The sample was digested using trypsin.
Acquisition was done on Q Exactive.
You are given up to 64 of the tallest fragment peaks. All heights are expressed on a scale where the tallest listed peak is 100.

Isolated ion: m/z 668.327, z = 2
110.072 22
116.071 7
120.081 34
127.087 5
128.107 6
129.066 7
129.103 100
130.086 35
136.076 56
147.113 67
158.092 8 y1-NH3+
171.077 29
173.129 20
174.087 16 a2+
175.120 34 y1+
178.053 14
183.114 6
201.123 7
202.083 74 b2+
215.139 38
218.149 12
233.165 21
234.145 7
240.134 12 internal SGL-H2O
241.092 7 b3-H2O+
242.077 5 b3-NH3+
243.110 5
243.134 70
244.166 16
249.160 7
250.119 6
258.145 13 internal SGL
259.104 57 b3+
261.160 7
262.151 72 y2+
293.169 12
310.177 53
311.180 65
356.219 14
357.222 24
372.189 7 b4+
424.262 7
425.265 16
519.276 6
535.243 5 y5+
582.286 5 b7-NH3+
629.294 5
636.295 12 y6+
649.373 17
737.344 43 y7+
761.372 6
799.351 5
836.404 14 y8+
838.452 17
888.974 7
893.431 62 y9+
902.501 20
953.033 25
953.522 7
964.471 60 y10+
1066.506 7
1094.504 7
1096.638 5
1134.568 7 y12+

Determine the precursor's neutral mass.
First m/z − 1.00728, then × 2: 1334.639 Da.

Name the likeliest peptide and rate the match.
  NSGLAGVTTASDSR (almost certain)

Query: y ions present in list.
y1, y2, y5, y6, y7, y8, y9, y10 and y12.

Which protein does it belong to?
Glucan synthesis regulatory protein (cot-2, P38678), residues 36 to 49.